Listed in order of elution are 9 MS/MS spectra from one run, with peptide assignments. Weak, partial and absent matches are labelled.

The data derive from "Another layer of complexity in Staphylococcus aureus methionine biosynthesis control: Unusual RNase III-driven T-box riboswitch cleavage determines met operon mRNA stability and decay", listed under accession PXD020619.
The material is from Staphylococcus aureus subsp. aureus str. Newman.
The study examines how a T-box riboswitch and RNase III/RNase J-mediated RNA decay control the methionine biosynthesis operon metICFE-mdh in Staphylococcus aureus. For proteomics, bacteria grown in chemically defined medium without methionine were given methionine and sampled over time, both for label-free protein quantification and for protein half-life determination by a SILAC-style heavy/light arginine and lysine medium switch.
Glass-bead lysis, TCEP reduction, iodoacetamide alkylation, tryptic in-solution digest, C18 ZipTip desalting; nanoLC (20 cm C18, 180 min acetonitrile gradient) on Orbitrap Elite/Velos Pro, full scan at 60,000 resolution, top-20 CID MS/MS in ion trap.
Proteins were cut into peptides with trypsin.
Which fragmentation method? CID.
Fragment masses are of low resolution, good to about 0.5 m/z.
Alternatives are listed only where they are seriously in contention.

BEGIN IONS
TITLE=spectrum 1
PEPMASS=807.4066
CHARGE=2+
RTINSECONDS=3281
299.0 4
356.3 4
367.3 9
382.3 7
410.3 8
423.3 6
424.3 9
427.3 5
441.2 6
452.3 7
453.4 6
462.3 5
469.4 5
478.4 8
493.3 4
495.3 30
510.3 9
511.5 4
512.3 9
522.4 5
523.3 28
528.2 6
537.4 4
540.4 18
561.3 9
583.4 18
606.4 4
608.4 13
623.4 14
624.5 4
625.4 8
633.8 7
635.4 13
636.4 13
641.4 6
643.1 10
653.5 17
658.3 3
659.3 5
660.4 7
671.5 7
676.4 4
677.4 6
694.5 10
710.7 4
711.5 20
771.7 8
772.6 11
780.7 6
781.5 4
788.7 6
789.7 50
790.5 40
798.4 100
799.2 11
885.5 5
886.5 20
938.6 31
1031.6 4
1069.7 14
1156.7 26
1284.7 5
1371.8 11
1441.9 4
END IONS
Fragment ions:
p-H2O++	798.4
y8	938.6
y10	1156.7
y6	711.5
b8-NH3	886.5
y5	583.4
y9	1069.7
y12	1371.8
y11++	643.1
y6-NH3	694.5
y3	367.3
y4-H2O	478.4
b5-NH3	528.2
b4-NH3	441.2
y11	1284.7
b8-H2O	885.5
b6-NH3	659.3
b9	1031.6
b6	676.4
b6-H2O	658.3
Rank 1: QNSQSMQVQSEVLK[+8.0142] (confidence 99%)
Elemental formula: C59[13C]6H112N18[15N]2O25S
Mass error: +1.0 ppm
Backbone bonds with an ion: 8 of 13
Protein's organism: Staphylococcus aureus

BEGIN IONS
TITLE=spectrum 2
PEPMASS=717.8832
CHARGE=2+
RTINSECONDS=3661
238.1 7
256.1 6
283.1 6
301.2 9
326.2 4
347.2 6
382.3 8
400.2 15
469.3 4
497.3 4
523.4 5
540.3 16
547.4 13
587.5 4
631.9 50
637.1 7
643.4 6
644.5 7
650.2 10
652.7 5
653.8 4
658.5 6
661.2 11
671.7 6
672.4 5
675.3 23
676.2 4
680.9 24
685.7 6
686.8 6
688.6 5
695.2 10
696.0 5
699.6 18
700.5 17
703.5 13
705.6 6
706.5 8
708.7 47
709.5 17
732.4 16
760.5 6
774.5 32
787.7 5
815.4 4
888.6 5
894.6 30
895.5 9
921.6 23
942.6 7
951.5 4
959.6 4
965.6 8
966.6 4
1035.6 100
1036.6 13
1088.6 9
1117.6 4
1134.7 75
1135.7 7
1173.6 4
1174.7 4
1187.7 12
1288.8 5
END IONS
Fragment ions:
y9	1035.6
y10	1134.7
y11++	631.9
p-H2O++	708.7
y7	774.5
y6	675.3
y8	921.6
a6	732.4
b3	400.2
y5	547.4
y9 isotope	1036.6
b10	1187.7
b5	661.2
b9	1088.6
b2	301.2
b3-H2O	382.3
b8-NH3	942.6
y10 isotope	1135.7
b6	760.5
y6-NH3	658.5
y3	347.2
b5-H2O	643.4
b2-H2O	283.1
b7	888.6
b11	1288.8
b8	959.6
y6 isotope	676.2
y10-NH3	1117.6
b4-NH3	497.3
Rank 1: [+57.0215]-DKVNFVQAEVTK (confidence 90%)
Elemental formula: C63H103N17O21
Mass error: +0.3 ppm
Backbone bonds with an ion: 11 of 11
Protein's organism: Staphylococcus aureus

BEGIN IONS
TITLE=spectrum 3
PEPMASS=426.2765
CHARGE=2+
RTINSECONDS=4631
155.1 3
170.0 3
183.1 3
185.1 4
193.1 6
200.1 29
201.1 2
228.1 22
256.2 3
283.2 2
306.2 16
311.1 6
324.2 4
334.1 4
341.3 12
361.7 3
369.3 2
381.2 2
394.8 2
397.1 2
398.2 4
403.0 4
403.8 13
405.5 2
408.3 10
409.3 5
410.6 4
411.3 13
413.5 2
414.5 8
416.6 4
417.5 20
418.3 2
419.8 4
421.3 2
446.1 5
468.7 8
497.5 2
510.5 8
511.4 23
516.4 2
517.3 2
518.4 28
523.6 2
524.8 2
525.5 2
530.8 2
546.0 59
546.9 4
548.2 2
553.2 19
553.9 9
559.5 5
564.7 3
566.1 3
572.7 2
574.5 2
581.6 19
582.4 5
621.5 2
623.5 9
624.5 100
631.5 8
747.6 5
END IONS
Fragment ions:
y6	624.5
a2	200.1
y5 or b5	511.4
b2 or y4++	228.1
p-H2O++	417.5
y3 or b3	341.3
b4	398.2
y1	155.1
b4-NH3	381.2
Rank 1: NILGLSVK[+8.0142] (confidence 99%)
Elemental formula: C32[13C]6H70N8[15N]2O11
Mass error: +2.0 ppm
Backbone bonds with an ion: 3 of 7
Protein's organism: Staphylococcus aureus

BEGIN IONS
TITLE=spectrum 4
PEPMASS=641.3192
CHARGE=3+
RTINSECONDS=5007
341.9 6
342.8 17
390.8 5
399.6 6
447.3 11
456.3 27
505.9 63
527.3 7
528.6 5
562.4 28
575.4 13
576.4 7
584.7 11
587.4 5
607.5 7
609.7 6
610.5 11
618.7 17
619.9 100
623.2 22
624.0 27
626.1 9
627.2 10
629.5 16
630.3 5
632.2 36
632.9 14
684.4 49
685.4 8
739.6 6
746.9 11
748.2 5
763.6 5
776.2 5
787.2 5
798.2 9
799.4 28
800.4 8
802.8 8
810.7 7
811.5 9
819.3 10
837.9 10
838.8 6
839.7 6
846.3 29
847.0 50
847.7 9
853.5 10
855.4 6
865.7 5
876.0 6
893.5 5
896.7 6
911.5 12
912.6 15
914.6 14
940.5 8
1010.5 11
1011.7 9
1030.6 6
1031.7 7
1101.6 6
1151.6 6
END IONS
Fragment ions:
b11++	619.9
b9++	505.9
y6	684.4
y7	799.4
b10++	562.4
b8++	456.3
y6++	342.8
y8	912.6
b8	911.5
b9	1010.5
b8-H2O++	447.3
b9 isotope	1011.7
b7	798.2
y7 isotope	800.4
y6 isotope	685.4
y15-H2O++	855.4
y5	587.4
Rank 1: HGHSYDTIVIDPPSFAR[+10.0083] (confidence 85%); else something else (confidence 15%)
Elemental formula: C80[13C]6H126N20[15N]4O26
Mass error: -0.0 ppm
Backbone bonds with an ion: 6 of 16
Protein's organism: Staphylococcus aureus

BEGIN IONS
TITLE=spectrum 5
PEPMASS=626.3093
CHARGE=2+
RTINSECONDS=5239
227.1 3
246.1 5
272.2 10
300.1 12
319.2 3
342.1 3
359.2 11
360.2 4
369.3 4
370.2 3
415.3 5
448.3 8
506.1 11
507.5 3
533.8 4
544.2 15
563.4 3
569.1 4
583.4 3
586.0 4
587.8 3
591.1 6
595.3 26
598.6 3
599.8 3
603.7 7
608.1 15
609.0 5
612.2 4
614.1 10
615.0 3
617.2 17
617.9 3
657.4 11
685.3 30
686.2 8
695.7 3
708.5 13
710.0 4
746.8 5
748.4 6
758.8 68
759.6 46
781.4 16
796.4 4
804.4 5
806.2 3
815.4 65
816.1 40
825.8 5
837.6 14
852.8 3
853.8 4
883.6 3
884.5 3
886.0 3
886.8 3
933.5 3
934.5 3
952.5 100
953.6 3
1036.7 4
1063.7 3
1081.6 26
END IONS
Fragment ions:
y8	952.5
y5	595.3
y9	1081.6
p-H2O++	617.2
b4	544.2
y7	837.6
y6	708.5
b2	300.1
b5	657.4
a2	272.2
y4	448.3
b3	415.3
b6	804.4
y3	319.2
y8 isotope	953.6
b7	933.5
Rank 1: [+57.0215]-IEDELFETAK (confidence 85%); else something else (confidence 15%)
Elemental formula: C55H86N12O21
Mass error: +0.8 ppm
Backbone bonds with an ion: 7 of 9
Protein's organism: Staphylococcus aureus

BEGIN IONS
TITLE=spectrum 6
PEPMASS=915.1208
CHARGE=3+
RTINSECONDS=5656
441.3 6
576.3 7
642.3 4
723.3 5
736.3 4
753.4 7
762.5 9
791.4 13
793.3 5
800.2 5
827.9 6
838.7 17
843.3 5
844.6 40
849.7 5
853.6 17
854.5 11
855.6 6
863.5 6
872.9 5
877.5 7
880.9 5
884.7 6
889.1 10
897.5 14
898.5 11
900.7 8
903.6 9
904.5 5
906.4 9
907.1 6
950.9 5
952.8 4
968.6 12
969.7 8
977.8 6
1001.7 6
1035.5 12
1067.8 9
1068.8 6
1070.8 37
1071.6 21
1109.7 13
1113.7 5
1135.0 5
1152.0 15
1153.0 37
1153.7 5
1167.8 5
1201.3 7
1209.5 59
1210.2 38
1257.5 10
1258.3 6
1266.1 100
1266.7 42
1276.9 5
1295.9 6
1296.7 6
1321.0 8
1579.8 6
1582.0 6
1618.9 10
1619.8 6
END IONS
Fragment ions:
y21++	1266.1
y20++	1209.5
y18++	1070.8
y19++	1152.0
y17++ or b18++	1035.5
b11-NH3 or y21-NH3++	1257.5
y6	762.5
a5	576.3
y7	863.5
b4	441.3
y14++	849.7
Rank 1: NVLNYANEQLDEQNK[+8.0142]VTSIDEYK[+8.0142] (confidence 85%); else something else (confidence 15%)
Elemental formula: C105[13C]12H183N27[15N]4O44
Mass error: +3.2 ppm
Backbone bonds with an ion: 7 of 22
Protein's organism: Staphylococcus aureus

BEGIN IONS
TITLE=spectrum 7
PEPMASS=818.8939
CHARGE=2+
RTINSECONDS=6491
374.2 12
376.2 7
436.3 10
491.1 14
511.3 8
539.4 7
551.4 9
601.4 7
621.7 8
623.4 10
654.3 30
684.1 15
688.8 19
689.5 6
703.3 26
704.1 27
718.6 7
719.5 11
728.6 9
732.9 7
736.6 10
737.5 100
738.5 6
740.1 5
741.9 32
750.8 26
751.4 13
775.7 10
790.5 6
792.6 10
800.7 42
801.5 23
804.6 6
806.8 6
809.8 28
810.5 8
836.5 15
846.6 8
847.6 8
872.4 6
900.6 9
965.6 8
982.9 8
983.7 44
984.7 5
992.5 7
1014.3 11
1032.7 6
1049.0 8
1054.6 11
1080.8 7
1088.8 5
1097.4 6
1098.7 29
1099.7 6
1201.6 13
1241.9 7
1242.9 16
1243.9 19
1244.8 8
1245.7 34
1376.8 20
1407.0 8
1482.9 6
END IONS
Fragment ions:
y6	737.5
y8	983.7
y10	1245.7
b12++	741.9
b5	654.3
y9	1098.7
y11	1376.8
y7	836.5
b10	1201.6
b3-H2O	374.2
y6-H2O	719.5
y10++	623.4
y3	436.3
y12-H2O++	728.6
y4	551.4
b7	900.6
y8-H2O	965.6
a4	511.3
b4	539.4
y6 isotope	738.5
y9 isotope	1099.7
a7	872.4
b12	1482.9
y8 isotope	984.7
Rank 1: YPMFDFVSVDR[+10.0083]DK[+8.0142] (confidence 99%)
Elemental formula: C62[13C]12H107N11[15N]6O22S
Mass error: +0.6 ppm
Backbone bonds with an ion: 9 of 12
Protein's organism: Staphylococcus aureus

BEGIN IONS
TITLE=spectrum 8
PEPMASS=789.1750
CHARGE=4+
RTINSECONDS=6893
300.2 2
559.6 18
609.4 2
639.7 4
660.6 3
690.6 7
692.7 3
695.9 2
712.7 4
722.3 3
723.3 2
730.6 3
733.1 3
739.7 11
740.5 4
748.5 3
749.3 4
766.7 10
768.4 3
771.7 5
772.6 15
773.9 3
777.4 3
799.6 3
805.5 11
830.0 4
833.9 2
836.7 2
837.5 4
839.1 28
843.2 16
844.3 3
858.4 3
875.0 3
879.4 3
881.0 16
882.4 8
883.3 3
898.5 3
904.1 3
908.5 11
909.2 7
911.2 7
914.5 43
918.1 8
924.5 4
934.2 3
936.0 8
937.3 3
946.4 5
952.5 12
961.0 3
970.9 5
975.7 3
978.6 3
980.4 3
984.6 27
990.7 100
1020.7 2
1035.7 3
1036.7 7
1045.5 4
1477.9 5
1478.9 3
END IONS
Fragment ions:
y27+++	990.7
y25+++	914.5
y15++	839.1
y27-H2O+++	984.6
y24+++	881.0
y23+++	843.2
y21+++	772.6
y26+++	952.5
b14++	739.7
y22+++	805.5
y16++	882.4
y17++	918.1
b14	1477.9
y8	924.5
y18++	975.7
b6-H2O	609.4
b3	300.2
Rank 1: ALDLTLLVNDK[+8.0142]DASPTVTAFK[+8.0142]PNTNDEVK[+8.0142] (confidence 99%)
Elemental formula: C119[13C]18H225N29[15N]6O48
Mass error: +1.3 ppm
Backbone bonds with an ion: 12 of 28
Protein's organism: Staphylococcus aureus

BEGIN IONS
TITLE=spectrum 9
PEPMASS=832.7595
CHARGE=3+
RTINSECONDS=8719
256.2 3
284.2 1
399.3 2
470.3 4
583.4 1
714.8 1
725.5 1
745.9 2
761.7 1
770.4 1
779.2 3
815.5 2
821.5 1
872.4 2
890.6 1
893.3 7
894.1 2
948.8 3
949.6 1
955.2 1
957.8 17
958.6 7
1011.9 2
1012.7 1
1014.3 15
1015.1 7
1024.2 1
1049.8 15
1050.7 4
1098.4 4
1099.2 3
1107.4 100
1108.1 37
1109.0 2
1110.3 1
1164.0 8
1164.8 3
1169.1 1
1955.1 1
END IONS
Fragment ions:
y19++	1107.4
y16++	957.8
y17++	1014.3
y18++	1049.8
y20++	1164.0
y15++	893.3
b4	470.3
y13++	779.2
y16-H2O++	948.8
a2	256.2
b3	399.3
b5	583.4
b2	284.2
Rank 1: [+57.0215]-LIDALEDLEDVQNVFHNVDLK (confidence 80%); else something else (confidence 20%)